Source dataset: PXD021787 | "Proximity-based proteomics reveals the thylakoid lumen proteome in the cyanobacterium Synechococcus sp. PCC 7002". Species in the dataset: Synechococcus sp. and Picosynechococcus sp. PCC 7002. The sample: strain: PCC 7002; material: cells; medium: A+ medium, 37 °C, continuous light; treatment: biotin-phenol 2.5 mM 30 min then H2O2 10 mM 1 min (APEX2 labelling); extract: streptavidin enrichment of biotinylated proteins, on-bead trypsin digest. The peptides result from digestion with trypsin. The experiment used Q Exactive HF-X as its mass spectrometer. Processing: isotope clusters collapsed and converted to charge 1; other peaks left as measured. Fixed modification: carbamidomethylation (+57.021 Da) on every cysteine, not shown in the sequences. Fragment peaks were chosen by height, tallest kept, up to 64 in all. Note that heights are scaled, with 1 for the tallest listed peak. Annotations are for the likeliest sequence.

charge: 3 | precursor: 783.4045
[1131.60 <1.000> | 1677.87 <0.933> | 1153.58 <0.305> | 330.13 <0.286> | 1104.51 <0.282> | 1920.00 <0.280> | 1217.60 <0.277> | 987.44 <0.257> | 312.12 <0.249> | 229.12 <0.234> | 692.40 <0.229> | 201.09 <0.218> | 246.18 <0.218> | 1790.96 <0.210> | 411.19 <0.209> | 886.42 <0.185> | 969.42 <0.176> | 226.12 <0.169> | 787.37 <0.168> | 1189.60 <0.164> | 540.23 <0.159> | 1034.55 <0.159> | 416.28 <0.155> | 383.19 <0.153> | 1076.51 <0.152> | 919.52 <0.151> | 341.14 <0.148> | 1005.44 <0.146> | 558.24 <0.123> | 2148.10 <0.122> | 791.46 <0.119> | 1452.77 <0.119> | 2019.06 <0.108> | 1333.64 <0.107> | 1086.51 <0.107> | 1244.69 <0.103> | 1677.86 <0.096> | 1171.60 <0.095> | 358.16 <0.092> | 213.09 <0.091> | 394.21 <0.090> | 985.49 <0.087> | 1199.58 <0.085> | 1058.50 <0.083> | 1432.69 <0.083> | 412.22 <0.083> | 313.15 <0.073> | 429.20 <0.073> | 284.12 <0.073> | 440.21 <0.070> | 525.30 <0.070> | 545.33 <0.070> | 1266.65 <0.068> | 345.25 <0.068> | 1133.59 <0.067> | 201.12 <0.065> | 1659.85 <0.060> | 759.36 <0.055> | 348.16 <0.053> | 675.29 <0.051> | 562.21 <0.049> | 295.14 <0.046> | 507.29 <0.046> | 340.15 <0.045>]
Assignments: -
Candidate peptides: not identified